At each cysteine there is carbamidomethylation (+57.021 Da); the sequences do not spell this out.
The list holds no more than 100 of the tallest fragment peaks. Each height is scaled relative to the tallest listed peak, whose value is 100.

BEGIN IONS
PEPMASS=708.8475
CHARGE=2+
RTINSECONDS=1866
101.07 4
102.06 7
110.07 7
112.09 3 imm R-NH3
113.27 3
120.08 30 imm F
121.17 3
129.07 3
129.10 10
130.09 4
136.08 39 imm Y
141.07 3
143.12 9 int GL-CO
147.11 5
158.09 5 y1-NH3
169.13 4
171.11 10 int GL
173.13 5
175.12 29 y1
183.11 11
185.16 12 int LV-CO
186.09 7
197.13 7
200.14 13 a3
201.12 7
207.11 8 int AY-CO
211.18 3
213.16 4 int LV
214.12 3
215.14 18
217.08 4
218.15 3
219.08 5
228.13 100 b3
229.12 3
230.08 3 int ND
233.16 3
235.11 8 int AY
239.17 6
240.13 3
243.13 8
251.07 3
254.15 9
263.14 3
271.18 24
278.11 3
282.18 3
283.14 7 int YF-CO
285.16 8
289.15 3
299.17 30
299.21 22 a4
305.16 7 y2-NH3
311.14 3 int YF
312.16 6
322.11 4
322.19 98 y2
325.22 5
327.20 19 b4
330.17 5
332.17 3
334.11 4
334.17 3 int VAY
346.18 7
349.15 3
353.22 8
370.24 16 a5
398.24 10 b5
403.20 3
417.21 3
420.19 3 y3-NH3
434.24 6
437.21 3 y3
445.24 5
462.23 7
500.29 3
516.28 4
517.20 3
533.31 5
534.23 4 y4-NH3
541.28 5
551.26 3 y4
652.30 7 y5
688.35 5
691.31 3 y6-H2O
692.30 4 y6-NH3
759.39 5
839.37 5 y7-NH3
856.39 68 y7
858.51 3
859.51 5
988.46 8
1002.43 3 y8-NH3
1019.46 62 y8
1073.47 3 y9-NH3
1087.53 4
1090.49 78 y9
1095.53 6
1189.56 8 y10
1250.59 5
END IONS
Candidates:
1. GGLVAYFGTNDFR, 99%
Formula: C65H93N17O19; Intensity explained: 66%; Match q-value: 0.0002; Taxon: Coprothermobacter proteolyticus; Precursor neutral mass: 1415.680 Da

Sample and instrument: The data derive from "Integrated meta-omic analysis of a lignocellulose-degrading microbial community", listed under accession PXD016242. A cellulose-degrading, methane-producing microbial consortium (SEM1b) enriched from a biogas reactor was grown on spruce cellulose and sampled over its life cycle at eight time points in triplicate flasks. Metaproteomics, with metatranscriptomics and metabolomics, was used to estimate absolute protein and RNA levels and protein-to-RNA ratios per population over time. Sample details: organism: SEM1b microbial consortium (Ruminiclostridium thermocellum, Coprothermobacter proteolyticus, Methanothermobacter thermautotrophicus and others); material: cells from culture; medium: spruce cellulose medium; time: 18 h. Proteins were digested with trypsin. Instrument: Q Exactive; fragmentation: HCD.